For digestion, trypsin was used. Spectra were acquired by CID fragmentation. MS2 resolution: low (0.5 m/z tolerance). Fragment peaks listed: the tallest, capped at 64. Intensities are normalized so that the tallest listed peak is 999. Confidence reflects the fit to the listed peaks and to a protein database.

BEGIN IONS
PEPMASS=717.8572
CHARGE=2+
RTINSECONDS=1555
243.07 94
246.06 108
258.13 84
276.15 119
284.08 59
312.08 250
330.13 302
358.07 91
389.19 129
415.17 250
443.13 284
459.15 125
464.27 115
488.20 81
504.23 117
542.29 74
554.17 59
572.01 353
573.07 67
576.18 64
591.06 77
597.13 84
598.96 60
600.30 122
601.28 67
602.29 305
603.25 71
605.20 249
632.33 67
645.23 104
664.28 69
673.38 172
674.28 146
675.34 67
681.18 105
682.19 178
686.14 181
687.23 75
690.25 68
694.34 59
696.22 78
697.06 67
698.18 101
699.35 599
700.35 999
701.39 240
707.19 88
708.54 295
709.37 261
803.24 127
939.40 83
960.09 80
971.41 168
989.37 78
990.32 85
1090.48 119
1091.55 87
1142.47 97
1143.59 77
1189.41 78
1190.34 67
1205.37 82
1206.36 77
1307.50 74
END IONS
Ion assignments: 246.06 y2, 488.20 y4, 803.24 y7, 989.37 y9, 1090.48 y10, 1205.37 y11, 632.33 b6, 1189.41 b11, 358.07 y3-NH3, 971.41 y9-H2O, 1091.55 y10 isotope, 1190.34 b11 isotope, 1206.36 y11 isotope
Best candidate: KTDTGEESVLEAR
Confidence: 99%
Could also be: none
Theoretical neutral mass: 1433.6998 Da
Intensity explained: 13%
Backbone bonds with an ion: 6 of 12
Order not shown by the fragments: K1-T2, G5-E6, E7-V9, L10-E11, A12-R13